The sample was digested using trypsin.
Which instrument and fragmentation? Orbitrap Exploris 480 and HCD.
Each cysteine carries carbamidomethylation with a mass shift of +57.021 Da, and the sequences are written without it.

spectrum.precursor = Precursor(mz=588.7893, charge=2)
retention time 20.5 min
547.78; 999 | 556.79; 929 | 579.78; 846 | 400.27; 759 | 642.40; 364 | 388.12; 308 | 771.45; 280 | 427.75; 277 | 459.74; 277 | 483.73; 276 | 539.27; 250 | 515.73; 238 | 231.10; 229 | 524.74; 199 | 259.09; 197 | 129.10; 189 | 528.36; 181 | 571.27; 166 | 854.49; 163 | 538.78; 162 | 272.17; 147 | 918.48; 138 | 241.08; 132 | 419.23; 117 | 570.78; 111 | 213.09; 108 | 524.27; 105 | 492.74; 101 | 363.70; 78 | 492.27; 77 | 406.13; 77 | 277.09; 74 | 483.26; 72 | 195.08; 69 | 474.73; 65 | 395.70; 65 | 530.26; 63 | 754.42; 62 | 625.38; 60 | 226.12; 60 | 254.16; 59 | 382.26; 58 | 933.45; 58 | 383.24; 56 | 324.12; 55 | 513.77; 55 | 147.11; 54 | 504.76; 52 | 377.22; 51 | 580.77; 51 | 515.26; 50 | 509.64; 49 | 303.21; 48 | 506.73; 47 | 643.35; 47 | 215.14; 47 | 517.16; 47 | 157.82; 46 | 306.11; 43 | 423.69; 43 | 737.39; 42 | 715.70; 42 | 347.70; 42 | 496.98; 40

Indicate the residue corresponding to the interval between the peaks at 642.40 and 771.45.
Here the gap is 129.05, a match for glutamate (E) with its residue mass of 129.04.

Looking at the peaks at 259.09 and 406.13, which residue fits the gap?
Spacing 147.04 -> methionine (M) with oxidation, residue mass 147.04.

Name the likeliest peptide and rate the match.
  EEM[Oxidation]ENKPRK, 99%

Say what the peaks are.
147.11 (y1), 303.21 (y2), 400.27 (y3), 528.36 (y4), 642.40 (y5), 771.45 (y6), 918.48 (y7), 459.74 (y7++), 524.27 (y8++), 259.09 (b2), 406.13 (b3), 515.73 (b8++), 129.10 (y1-H2O), 382.26 (y3-H2O), 383.24 (y3-NH3), 625.38 (y5-NH3), 754.42 (y6-NH3), 377.22 (y6-H2O++), 854.49 (y7-CH4SO), 427.75 (y7-CH4SO++), 492.27 (y8-CH4SO++), 515.26 (y8-H2O++), 241.08 (b2-H2O), 388.12 (b3-H2O), 517.16 (b4-H2O), 506.73 (b8-H2O++), 231.10 (a2), 556.79 (p-CH4SO++), 579.78 (p-H2O++), 254.16 (int PR), 277.09 (int EM[Oxidation])